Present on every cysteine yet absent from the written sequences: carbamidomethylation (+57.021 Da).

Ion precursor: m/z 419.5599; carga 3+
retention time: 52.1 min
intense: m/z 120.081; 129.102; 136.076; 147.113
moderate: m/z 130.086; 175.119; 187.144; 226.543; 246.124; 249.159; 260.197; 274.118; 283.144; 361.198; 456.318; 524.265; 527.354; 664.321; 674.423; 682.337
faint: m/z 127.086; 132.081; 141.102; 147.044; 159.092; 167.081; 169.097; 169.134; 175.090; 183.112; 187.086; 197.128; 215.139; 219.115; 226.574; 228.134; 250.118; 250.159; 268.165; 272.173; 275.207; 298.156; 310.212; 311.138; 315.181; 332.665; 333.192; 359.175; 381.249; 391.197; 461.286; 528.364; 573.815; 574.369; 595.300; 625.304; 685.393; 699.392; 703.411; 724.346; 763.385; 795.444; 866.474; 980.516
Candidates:
- YINYELWKK (0.98)
Formula: C62H89N13O15
Calculated monoisotopic mass: 1255.6601 Da
Error: -1.8 ppm
Matched intensity: 43%
Precursor neutral mass: 1255.658 Da
Termini: one end was not made by the enzyme
Stretches of unproven order: Y1-I2
What each peak is: y1-H2O+ (129.102), y1-NH3+ (130.086), Y immonium (136.076), y1+ (147.113), W immonium (159.092), a2+ (249.159), y2+ (275.207), b3+ (391.197), y3+ (461.286), y4+ (574.369), y5+ (703.411), y6+ (866.474), y7+ (980.516)

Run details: The sample originates from Fervidobacterium pennivorans DSM 9078. The sample: strain: DSM 9078; genome: CP003260. Protein digestion was performed with trypsin. Which instrument? Orbitrap Exploris 480.